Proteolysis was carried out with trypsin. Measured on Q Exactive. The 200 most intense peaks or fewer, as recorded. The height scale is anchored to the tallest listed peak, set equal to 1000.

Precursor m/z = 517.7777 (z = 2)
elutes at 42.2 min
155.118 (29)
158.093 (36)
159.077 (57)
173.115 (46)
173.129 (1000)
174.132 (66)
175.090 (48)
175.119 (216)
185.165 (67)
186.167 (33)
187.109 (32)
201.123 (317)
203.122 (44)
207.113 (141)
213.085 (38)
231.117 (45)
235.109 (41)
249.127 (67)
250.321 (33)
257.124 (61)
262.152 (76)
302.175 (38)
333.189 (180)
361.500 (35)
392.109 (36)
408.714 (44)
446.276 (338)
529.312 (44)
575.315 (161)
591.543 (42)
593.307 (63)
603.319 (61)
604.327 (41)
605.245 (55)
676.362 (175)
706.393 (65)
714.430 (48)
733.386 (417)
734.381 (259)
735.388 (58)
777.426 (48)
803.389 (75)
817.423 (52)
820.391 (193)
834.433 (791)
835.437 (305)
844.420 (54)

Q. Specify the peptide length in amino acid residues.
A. Residues: 10.

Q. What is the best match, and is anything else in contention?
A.
1. SLTGTELASR, probability 0.99

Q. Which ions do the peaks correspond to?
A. 158.093: y1-NH3; 159.077: int TG; 173.129: a2; 174.132: a2 isotope; 175.119: y1; 201.123: b2; 262.152: y2; 302.175: b3; 333.189: y3; 408.714: y8-H2O++; 446.276: y4; 575.315: y5; 676.362: y6; 733.386: y7; 834.433: y8; 835.437: y8 isotope

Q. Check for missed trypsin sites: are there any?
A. It has none.

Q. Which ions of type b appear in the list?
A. b2 and b3.

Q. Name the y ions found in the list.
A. y1, y2, y3, y4, y5, y6, y7 and y8.